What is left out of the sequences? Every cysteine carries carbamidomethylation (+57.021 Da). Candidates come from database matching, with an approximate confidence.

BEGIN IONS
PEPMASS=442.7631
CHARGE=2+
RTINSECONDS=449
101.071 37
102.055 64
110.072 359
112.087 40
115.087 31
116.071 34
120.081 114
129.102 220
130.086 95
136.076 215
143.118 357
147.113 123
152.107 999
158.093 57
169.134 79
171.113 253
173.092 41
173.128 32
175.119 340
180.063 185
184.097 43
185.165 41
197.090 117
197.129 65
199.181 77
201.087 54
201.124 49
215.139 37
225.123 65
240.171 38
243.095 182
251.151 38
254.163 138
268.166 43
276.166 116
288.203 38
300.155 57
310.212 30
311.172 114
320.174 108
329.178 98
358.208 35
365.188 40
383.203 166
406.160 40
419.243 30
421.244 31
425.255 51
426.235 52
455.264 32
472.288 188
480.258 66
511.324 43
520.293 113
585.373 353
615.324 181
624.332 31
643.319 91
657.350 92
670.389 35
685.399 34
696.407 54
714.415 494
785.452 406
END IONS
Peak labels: 175.119 = y_1 +R; 276.166 = y_2 +T; 472.288 = y_3 +K(+68.03); 585.373 = y_4 +L; 714.415 = y_5 +E; 785.452 = y_6 +A; 171.113 = b_2 +VA; 300.155 = b_3 +E; 158.093 = y_1-NH3; 455.264 = y_3-NH3; 696.407 = y_5-H2O; 143.118 = a_2; 102.055 = immonium E; 112.087 = immonium R-NH3
Candidate: VAELK(+68.03)TR - high
Calculated mass: 883.5127 Da
Precursor error: -1.2 ppm
Explained intensity: 36%
Backbone bonds with an ion: 6 of 6
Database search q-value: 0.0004
Protein: Formate dehydrogenase-O iron-sulfur subunit (fdoH, P0AAJ5)
Position in protein: 200-206
Observed mass: 883.512 Da
Order not shown by the fragments: none

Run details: The sample is from Escherichia coli. Conditions of this sample: material: whole-cell protein; genotype: wild type; extract: crotonyl-lysine peptide enrichment. Proteins were subjected to digestion with trypsin. Fragmentation by HCD; spectra measured on Q Exactive.